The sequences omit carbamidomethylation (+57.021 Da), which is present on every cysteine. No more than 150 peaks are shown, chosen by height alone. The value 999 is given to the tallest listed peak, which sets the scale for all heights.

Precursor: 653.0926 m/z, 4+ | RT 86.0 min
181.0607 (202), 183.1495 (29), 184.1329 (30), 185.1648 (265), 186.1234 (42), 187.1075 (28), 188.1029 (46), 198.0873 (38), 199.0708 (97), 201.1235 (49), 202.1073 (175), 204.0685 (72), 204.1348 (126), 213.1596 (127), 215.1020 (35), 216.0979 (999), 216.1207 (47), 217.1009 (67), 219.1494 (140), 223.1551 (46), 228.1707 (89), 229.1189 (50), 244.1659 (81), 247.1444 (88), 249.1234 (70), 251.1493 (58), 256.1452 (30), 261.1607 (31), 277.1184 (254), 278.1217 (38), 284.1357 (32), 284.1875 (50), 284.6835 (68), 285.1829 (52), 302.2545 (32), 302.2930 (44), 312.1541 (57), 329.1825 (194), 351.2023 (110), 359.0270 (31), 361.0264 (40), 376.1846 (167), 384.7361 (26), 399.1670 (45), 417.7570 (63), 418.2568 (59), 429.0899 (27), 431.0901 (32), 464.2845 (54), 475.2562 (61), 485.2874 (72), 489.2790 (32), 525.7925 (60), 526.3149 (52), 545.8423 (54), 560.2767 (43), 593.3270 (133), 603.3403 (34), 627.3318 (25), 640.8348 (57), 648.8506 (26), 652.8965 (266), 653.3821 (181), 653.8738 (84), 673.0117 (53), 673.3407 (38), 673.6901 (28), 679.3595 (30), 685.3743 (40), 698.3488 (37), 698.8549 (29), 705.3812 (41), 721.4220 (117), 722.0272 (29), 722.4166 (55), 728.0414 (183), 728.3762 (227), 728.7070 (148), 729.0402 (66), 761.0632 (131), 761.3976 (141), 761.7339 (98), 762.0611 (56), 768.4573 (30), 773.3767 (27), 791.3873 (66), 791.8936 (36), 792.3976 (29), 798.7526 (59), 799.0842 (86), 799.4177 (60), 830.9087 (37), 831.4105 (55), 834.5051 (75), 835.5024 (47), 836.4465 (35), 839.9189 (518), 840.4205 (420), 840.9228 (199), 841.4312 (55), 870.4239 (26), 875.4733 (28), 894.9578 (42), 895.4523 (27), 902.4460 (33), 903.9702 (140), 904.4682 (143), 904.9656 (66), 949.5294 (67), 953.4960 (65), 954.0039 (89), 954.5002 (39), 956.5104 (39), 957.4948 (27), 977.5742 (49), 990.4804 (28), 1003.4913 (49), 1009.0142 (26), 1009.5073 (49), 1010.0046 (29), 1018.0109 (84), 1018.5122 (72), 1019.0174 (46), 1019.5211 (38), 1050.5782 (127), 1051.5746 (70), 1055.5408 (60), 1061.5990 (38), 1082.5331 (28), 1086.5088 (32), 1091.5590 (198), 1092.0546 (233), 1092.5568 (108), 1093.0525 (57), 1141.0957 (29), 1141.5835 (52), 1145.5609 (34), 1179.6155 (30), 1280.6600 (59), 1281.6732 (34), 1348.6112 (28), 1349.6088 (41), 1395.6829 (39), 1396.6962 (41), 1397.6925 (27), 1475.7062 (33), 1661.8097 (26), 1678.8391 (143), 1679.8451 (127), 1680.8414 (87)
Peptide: SQIVFEVKPWDTETDLKELFGK
Certainty: 99%
Monoisotopic mass: 2608.3425 Da; Backbone bonds with an ion: 19 of 21; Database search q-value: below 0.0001; Protein match: Translation elongation factor EF1B beta/delta subunit guanine nucleotide exchange domain-containing protein (Esi_0100_0099, D8LCD3); Measured neutral mass: 2608.341 Da; Order not shown by the fragments: S1-Q2, G21-K22
Peak annotations: 204.1348 is y2; 351.2023 is y3; 464.2845 is y4; 593.3270 is y5; 721.4220 is y6; 834.5051 is y7; 417.7570 is y7^2; 949.5294 is y8; 1050.5782 is y9; 525.7925 is y9^2; 1179.6155 is y10; 1280.6600 is y11; 640.8348 is y11^2; 1395.6829 is y12; 698.3488 is y12^2; 791.3873 is y13^2; 1678.8391 is y14; 839.9189 is y14^2; 560.2767 is y14^3; 903.9702 is y15^2; 953.4960 is y16^2; 1018.0109 is y17^2; 1091.5590 is y18^2; 728.0414 is y18^3; 1141.0957 is y19^2; 761.0632 is y19^3; 798.7526 is y20^3; 216.0979 is b2; 329.1825 is b3; 830.9087 is b14^2; 1009.0142 is b17^2; 673.0117 is b17^3; 186.1234 is y2-18; 187.1075 is y2-17; 1661.8097 is y14-17; 831.4105 is y14-17^2; 894.9578 is y15-18^2; 1009.5073 is y17-17^2; 1082.5331 is y18-18^2; 198.0873 is b2-18; 199.0708 is b2-17; 312.1541 is b3-17; 188.1029 is a2; 185.1648 is internal IV-28; 201.1235 is internal EV-28; 213.1596 is internal IV; 219.1494 is internal VF-28; 228.1707 is internal VK; 229.1189 is internal EV; 247.1444 is internal VF; 249.1234 is internal FE-28; 256.1452 is internal PW-28; 261.1607 is internal LF; 277.1184 is internal FE; 284.1357 is internal PW; 376.1846 is internal VFE; 399.1670 is internal PWD; 475.2562 is internal VFEV; 217.1009 is b2 isotope; 278.1217 is internal FE isotope; 418.2568 is y7^2 isotope; 673.3407 is b17^3 isotope; 698.8549 is y12^2 isotope; 728.3762 is y18^3 isotope; 728.7070 is y18^3 2nd isotope; 729.0402 is y18^3 3rd isotope; 761.3976 is y19^3 isotope; 761.7339 is y19^3 2nd isotope; 791.8936 is y13^2 isotope; 792.3976 is y13^2 2nd isotope; 799.0842 is y20^3 isotope; 799.4177 is y20^3 2nd isotope; 835.5024 is y7 isotope; 840.4205 is y14^2 isotope; 840.9228 is y14^2 2nd isotope; 841.4312 is y14^2 3rd isotope; 895.4523 is y15-18^2 isotope; 904.4682 is y15^2 isotope; 904.9656 is y15^2 2nd isotope; 954.0039 is y16^2 isotope; 954.5002 is y16^2 2nd isotope; 1010.0046 is y17-17^2 isotope; 1018.5122 is y17^2 isotope; 1019.0174 is y17^2 2nd isotope; 1019.5211 is y17^2 3rd isotope; 1051.5746 is y9 isotope; 1092.0546 is y18^2 isotope; 1092.5568 is y18^2 2nd isotope; 1093.0525 is y18^2 3rd isotope; 1281.6732 is y11 isotope; 1396.6962 is y12 isotope; 1397.6925 is y12 2nd isotope; 1679.8451 is y14 isotope; 1680.8414 is y14 2nd isotope

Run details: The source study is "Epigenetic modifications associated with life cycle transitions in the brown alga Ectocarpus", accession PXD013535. The sample material stems from Ectocarpus siliculosus. Digestion was done with trypsin. Acquisition details: instrument Q Exactive HF-X, fragmentation HCD.